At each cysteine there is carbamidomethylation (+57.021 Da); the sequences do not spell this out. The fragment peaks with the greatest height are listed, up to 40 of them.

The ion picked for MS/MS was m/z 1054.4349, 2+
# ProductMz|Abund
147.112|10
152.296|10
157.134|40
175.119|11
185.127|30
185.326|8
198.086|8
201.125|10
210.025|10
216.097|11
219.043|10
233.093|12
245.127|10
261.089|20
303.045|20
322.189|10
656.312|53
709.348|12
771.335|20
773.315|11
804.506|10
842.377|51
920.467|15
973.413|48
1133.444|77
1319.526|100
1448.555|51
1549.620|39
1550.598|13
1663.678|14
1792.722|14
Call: AIMENTEWCMADNGYFR (99%)
Modifications: only the fixed ones; Elemental formula: C90H130N24O29S3; Theoretical neutral mass: 2106.8598 Da; Backbone bonds with an ion: 13 of 16; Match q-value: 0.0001
Explained peaks: y10 (1319.526); y9 (1133.444); y5 (656.312); y7 (842.377); y11 (1448.555); y8 (973.413); a2 (157.134); y12 (1549.620); b2 (185.127); y6 (771.335); int(ME) (261.089); y13 (1663.678); y14 (1792.722); int(ME-CO) (233.093); int(NT) (216.097); y1 (175.119); y2 (322.189); int(NT-H2O) (198.086)

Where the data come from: Recorded for this sample: organism: human gut metagenome; material: feces; clinical group: healthy; extract: protein fraction from sequential DNA/RNA/protein extraction, in-gel tryptic digest. Cleavage enzyme: trypsin. Acquisition was done on Q Exactive HF.